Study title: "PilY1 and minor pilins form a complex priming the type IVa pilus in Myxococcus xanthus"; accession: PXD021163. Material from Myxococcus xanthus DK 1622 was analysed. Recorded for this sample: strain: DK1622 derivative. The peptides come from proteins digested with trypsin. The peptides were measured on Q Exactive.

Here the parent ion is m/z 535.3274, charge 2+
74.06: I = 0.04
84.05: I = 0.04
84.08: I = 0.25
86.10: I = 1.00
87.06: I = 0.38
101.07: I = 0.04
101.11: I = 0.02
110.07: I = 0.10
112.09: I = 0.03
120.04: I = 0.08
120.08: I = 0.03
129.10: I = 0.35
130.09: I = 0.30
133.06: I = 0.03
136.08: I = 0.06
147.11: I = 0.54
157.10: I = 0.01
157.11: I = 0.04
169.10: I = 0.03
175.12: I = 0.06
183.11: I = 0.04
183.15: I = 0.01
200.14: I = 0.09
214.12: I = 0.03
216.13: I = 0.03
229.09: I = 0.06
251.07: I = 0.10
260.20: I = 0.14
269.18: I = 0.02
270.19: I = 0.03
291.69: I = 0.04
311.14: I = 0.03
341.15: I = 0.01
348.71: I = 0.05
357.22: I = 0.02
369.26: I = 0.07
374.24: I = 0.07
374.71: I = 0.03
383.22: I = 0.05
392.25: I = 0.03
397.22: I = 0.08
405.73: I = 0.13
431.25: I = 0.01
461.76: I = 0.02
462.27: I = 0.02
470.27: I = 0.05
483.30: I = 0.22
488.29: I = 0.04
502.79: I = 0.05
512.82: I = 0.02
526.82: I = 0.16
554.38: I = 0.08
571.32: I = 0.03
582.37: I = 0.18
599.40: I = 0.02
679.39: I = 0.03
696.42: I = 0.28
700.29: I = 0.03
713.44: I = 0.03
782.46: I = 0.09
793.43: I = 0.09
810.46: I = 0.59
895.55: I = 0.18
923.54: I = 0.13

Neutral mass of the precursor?
1068.640 Da = 2 × (m/z − 1.00728).

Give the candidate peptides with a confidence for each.
RIVNVNNIK [0.99]

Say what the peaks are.
- 84.08: imm. K-NH3
- 86.10: imm. L/I
- 87.06: imm. N
- 101.11: imm. K
- 112.09: imm. R-NH3
- 129.10: y1-H2O
- 130.09: y1-NH3
- 147.11: y1
- 214.12: VN internal
- 229.09: NN internal
- 260.20: y2
- 270.19: b2
- 291.69: b5²⁺
- 348.71: b6²⁺
- 357.22: y3-NH3
- 369.26: b3
- 374.24: y3
- 397.22: b7-NH3²⁺
- 405.73: b7²⁺
- 470.27: y4-H2O
- 483.30: b4
- 488.29: y4
- 526.82: parent-NH3²⁺
- 554.38: a5
- 582.37: b5
- 679.39: b6-NH3
- 696.42: b6
- 782.46: a7
- 793.43: b7-NH3
- 810.46: b7
- 895.55: a8
- 923.54: b8